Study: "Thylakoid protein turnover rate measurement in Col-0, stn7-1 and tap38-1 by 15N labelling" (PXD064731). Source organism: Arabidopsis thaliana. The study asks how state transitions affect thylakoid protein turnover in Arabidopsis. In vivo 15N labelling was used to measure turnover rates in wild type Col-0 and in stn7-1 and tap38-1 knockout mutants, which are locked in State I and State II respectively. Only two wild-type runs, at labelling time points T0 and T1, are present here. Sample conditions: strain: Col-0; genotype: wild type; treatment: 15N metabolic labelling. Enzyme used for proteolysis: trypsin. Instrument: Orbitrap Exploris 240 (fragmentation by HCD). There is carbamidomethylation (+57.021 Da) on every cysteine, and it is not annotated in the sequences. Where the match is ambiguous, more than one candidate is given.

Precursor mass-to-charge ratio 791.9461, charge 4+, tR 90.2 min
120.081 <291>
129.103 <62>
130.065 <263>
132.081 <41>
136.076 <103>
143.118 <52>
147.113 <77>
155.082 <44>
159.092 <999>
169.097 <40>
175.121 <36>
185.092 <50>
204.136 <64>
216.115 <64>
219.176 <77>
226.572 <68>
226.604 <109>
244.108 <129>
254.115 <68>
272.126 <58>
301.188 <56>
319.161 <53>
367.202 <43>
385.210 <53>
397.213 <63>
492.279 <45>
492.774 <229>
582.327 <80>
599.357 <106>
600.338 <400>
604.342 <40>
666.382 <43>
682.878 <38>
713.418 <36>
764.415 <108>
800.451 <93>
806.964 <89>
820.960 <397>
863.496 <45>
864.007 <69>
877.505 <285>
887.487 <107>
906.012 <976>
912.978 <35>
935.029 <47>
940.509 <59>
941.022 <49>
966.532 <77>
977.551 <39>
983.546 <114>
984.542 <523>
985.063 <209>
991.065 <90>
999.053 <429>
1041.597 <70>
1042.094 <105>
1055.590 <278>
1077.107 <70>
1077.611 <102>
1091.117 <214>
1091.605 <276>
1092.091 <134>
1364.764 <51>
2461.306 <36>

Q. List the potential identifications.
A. NWLRRDLNVVGFGLIGWLAPSSIPAIN(+0.98)GK
Probability correct: 0.98

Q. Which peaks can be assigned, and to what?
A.
120.081 imm(F)
129.103 y1-H2O
147.113 y1
159.092 imm(W)
169.097 int AP
185.092 int PS
204.136 y2
216.115 int GW-CO
244.108 int GW
254.115 int PSS-H2O
272.126 int PSS
319.161 y3
385.210 int PSSI
397.213 int PAIN(+0.98)
492.774 y10(2+)
600.338 y6
604.342 b16(3+)
713.418 y7
764.415 b13(2+)
800.451 y8
820.960 b14(2+)
877.505 b15(2+)
887.487 y9
906.012 b16(2+)
941.022 y19-H2O(2+)
966.532 y10-H2O
984.542 y10
999.053 b17(2+)
1055.590 y11
1091.117 b19(2+)